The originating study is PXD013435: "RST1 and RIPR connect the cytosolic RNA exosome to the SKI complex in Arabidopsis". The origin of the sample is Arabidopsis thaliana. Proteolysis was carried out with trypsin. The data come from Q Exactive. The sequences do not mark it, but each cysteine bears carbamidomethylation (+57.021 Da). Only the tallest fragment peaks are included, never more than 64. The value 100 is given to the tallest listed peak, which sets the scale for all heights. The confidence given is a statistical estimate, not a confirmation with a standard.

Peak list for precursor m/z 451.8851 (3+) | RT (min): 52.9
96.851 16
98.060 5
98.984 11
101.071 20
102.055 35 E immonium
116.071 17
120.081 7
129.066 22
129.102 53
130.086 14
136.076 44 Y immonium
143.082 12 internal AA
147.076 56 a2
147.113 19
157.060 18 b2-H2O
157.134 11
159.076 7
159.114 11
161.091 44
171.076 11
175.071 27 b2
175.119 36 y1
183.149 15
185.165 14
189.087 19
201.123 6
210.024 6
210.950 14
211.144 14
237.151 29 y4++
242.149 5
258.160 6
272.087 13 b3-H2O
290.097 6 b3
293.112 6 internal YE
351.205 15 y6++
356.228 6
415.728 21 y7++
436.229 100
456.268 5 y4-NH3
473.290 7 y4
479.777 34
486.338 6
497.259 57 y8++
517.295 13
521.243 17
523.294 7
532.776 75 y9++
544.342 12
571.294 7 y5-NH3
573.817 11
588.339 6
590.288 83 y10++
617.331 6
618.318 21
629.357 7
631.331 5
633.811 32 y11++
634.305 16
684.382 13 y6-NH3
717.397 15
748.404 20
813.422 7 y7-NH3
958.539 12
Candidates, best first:
  SSDAYELDAARR [99%]
Mods: none
Chemical formula: C55H88N18O22
Matched intensity: 47%
Bond coverage: 8 of 11
Measured neutral mass: 1352.633 Da
Residues the ladder does not order: L7-D8, A9-R11